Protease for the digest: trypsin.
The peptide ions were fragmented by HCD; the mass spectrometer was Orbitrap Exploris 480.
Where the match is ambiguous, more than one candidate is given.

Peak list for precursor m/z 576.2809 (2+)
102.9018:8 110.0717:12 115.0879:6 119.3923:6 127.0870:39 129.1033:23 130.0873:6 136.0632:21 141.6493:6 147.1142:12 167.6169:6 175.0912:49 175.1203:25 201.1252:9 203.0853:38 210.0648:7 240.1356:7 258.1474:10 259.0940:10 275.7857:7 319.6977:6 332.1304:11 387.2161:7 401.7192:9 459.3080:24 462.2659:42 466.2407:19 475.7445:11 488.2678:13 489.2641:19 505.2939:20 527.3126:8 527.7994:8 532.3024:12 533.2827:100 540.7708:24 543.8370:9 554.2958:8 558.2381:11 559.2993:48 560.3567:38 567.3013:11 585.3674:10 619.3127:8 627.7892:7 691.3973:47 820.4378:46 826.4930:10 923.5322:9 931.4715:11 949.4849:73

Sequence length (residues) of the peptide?
Peptide length = 10 residues.

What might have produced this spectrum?
  AMEEMTGVKR (0.99)

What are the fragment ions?
175.1203 y_1; 459.3080 y_4; 560.3567 y_5; 691.3973 y_6; 820.4378 y_7; 949.4849 y_8; 540.7708 y_9++; 203.0853 b_2; 332.1304 b_3; 401.7192 y_7-H2O++; 931.4715 y_8-H2O; 466.2407 y_8-H2O++; 175.0912 a_2; 240.1356 TGV-H2O internal; 258.1474 TGV internal; 259.0940 EE internal